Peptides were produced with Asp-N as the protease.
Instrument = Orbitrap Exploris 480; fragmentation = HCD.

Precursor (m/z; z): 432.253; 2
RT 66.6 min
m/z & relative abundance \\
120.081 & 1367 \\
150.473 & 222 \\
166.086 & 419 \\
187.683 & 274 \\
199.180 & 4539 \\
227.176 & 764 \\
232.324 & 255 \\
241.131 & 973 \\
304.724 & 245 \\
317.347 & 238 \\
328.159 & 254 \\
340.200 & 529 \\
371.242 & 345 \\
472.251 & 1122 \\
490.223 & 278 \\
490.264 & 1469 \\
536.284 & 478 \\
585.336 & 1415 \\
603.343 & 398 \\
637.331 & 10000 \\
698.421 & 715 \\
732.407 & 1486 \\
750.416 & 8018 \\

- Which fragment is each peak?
  120.081 Imm-F, 166.086 y1, 199.180 a2, 227.176 b2, 371.242 int(LTR), 472.251 int(TRVD), 536.284 y4, 637.331 y5, 698.421 b6, 732.407 y6-H2O, 750.416 y6

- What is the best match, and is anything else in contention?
  * ILTRVDF, 99%

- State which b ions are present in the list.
  b2 and b6.